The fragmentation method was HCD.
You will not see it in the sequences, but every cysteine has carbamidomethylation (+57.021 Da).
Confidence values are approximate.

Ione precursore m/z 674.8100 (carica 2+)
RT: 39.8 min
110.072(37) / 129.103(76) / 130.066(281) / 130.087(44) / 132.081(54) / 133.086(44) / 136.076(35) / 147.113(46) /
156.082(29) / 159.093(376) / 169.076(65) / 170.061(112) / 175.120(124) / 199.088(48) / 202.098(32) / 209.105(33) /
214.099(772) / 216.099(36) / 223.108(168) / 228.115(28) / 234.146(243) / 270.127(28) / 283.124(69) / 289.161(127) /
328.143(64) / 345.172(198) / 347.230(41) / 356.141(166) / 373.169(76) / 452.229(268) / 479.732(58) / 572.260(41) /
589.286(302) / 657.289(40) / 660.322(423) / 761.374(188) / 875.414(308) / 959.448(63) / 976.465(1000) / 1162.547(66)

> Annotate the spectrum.
  175.120 y1
  289.161 y2
  452.229 y3
  589.286 y4
  660.322 y5
  761.374 y6
  875.414 y7
  976.465 y8
  1162.547 y9
  373.169 b2
  572.260 y4-17
  959.448 y8-17
  479.732 y8-18^2+
  345.172 a2
  209.105 internal-AH
  216.099 internal-TN
  110.072 imm. H
  136.076 imm. Y
  159.093 imm. W

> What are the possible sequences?
1. WWTNTAHYNR | 0.90

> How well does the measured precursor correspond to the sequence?
The mass error is -4.0 ppm, as the calculated m/z is 674.8127.